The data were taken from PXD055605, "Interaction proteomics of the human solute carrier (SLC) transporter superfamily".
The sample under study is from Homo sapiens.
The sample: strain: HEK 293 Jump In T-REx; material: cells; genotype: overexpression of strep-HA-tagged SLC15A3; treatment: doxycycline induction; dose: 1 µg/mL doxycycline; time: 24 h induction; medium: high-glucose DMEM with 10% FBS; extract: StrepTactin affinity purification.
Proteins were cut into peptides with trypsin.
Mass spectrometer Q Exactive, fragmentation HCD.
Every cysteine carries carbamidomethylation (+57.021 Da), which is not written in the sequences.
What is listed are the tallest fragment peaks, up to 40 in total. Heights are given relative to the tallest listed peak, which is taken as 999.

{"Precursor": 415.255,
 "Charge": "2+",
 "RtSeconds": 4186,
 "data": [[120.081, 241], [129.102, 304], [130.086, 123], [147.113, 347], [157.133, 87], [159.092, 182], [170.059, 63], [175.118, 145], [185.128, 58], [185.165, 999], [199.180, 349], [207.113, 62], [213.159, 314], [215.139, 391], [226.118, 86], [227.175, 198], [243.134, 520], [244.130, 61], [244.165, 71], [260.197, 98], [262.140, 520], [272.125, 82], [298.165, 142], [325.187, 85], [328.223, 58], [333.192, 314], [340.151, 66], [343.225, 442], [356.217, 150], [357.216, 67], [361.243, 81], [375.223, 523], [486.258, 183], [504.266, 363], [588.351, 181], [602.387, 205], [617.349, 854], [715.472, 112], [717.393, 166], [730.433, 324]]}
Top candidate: VLIELDK
Confidence: 0.99
Modified residues: none; Elemental formula: C38H68N8O12; Protein match: Rho-related GTP-binding protein RhoU (RHOU, Q7L0Q8); Taxon: Homo sapiens; Measured neutral mass: 828.495 Da; Stretches of unproven order: none
Fragment assignments:
129.102	y1-H2O+
130.086	y1-NH3+
147.113	y1+
185.165	a2+
199.180	int(LI-CO)
213.159	b2+
215.139	int(IE-CO)
227.175	int(LI)
243.134	int(IE)
244.130	y2-H2O+
262.140	y2+
356.217	int(LIE)
357.216	y3-H2O+
375.223	y3+
486.258	y4-H2O+
504.266	y4+
617.349	y5+
730.433	y6+